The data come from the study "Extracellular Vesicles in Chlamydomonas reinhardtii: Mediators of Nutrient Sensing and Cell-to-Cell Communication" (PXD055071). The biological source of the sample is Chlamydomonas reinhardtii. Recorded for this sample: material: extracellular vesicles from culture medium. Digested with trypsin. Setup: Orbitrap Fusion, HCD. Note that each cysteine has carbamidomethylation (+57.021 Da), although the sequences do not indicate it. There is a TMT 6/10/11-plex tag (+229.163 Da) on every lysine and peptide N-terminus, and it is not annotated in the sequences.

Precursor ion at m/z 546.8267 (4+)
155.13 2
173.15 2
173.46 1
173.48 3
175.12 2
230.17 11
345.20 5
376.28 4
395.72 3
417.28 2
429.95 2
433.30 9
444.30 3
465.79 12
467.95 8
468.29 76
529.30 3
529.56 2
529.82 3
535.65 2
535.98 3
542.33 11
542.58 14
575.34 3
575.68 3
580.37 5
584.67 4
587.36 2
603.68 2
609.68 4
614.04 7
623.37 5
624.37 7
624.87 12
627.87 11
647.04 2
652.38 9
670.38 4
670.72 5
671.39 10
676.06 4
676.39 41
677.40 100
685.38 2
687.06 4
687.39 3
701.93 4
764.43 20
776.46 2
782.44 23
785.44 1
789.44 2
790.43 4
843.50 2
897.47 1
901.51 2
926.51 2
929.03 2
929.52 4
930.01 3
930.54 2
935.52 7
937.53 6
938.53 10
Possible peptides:
1. DLKDKDW[Oxidation]FGK, 90%
Modifications: oxidation on W7
Chemical formula: C90[13C]16H166N18[15N]4O26
Calculated mass: 2183.2762 Da
Precursor mass error: +0.7 ppm
Explained intensity: 42%
Bonds covered: 8 of 9
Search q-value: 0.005
Protein: C2 domain-containing protein (CHLRE_02g110350v5, A0A2K3E2Y6)
Position in protein: 17-26
Species: Chlamydomonas reinhardtii
Matched peaks: 376.28: y1; 433.30: y2; 580.37: y3; 782.44: y4; 897.47: y5; 627.87: y6^2; 685.38: y7^2; 614.04: y9^3; 345.20: b1; 465.79: b4^2; 429.95: b5^3; 701.93: b6^2; 468.29: b6^3; 584.67: b8^3; 603.68: b9^3; 764.43: y4-H2O; 542.33: prec-H2O^4; 542.58: prec-NH3^4; 230.17: whole tag